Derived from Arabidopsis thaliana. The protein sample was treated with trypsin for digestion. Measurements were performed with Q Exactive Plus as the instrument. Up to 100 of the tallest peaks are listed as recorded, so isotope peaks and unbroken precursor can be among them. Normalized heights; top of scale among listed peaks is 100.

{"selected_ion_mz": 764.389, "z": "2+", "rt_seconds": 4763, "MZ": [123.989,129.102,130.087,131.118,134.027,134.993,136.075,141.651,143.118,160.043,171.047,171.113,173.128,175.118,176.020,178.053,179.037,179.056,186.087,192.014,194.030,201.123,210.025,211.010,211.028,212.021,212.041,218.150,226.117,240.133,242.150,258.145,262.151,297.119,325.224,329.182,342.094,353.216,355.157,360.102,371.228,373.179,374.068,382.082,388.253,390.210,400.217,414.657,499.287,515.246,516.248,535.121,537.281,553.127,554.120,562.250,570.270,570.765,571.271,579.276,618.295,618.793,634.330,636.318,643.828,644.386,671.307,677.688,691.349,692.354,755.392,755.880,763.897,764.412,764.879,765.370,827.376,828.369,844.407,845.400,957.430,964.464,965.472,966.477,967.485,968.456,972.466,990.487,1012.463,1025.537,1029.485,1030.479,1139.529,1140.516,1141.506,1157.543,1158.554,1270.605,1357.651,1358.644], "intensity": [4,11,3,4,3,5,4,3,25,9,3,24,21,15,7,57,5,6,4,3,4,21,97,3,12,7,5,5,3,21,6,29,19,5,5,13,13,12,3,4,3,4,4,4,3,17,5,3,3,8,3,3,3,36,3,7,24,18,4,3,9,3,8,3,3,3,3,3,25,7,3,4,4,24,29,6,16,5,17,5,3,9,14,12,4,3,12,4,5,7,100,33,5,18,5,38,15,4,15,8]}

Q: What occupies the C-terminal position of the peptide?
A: Arginine, R.

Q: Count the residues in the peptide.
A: Peptide length = 14 residues.

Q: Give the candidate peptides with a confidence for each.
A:
- AVSLQGQH[Oxidation]GPFQSR	high

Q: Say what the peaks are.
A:
a2: 143.12
b2: 171.11
internal SL-CO: 173.13
y1: 175.12
internal QG: 186.09
internal SL: 201.12
b3-H2O: 240.13
internal LQ: 242.15
b3: 258.15
y2: 262.15
internal SLQ: 329.18
b4-H2O: 353.22
b4: 371.23
y3-NH3: 373.18
y3: 390.21
b5: 499.29
y9++: 515.25
y4: 537.28
y10-H2O++: 570.27
y10-NH3++: 570.77
y10-NH3++ isotope: 571.27
y10++: 579.28
y5: 634.33
y6: 691.35
y6 isotope: 692.35
p-NH3++: 755.88
y7-NH3: 827.38
y7: 844.41
y8: 972.47
y9-NH3: 1012.46
y9: 1029.49
y10-H2O: 1139.53
y10-NH3: 1140.52
y10: 1157.54
y10 isotope: 1158.55
y12: 1357.65
y12 isotope: 1358.64

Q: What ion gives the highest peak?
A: m/z 1029.485: y9, the last 9 residues (GQHGPFQSR), charge 1+.

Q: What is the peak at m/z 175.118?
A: m/z 175.118 = y1; the last residue (R), charge 1+.

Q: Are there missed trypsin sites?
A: Zero missed sites.